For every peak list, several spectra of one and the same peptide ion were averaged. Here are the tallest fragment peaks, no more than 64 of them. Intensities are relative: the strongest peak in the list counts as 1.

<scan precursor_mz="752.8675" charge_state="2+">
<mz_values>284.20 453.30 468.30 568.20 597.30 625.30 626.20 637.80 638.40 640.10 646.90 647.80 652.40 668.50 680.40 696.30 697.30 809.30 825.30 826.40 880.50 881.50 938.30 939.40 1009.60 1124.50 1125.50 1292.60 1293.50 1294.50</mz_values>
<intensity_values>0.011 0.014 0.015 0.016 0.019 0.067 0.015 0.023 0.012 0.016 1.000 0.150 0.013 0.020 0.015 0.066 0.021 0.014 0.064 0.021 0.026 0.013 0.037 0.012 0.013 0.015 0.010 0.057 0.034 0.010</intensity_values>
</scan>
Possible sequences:
1. LVPADALEAGDYDR (high)
Molecular formula: C65H101N17O24
Calculated monoisotopic mass: 1503.7205 Da
Explained intensity: 82%
Bonds covered: 6 of 13
Protein match: KHG/KDPG aldolase (eda, P0A955)
Location: 186-199
Organism: Escherichia coli
Residues the ladder does not order: L1-V2, P3-A6, D11-R14
Explained peaks: {"y4": 568.20, "y5": 625.30, "y6": 696.30, "y7": 825.30, "y8": 938.30, "y12": 1292.60, "y12(2+)": 646.90, "b7": 680.40, "b9": 880.50, "y12-H2O(2+)": 637.80, "y5 13C": 626.20, "y6 13C": 697.30, "y7 13C": 826.40, "b9 13C": 881.50, "y8 13C": 939.40, "y12 13C": 1293.50}

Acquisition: The sample was obtained from Escherichia coli. The fragmentation method was CID. Expect fragment mass errors of up to 0.5 m/z.